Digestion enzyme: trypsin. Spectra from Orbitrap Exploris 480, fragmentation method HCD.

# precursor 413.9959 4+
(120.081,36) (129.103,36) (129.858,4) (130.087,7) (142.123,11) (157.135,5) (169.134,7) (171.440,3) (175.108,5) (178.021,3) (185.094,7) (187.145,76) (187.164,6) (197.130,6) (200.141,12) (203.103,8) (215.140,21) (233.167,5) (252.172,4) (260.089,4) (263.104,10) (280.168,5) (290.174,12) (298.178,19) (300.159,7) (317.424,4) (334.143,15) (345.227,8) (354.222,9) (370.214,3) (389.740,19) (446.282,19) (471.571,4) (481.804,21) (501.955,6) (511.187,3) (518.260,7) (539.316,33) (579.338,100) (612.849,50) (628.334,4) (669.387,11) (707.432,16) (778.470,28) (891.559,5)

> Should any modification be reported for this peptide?
None.

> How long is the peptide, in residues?
15 residues.

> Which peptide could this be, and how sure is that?
- LTTIFDALAKPHGLR	0.99

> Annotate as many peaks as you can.
y5 at 579.338, a2 at 187.145, y11++ at 612.849, imm F at 120.081, y10++ at 539.316, y7 at 778.470, y9++ at 481.804, b2 at 215.140, b3-H2O at 298.178, y7++ at 389.740, y8++ at 446.282, y6 at 707.432, int. FDA at 334.143, y5++ at 290.174, int. AK at 200.141, y12++ at 669.387, int. FD at 263.104, y6++ at 354.222, int. TT at 203.103, y3 at 345.227, int. DAL at 300.159, int. TT-H2O at 185.094, b2-H2O at 197.130, int. TT-CO at 175.108, y8 at 891.559

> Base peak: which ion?
For m/z 579.338, the assignment is y5: the last 5 residues (PHGLR), charge 1+.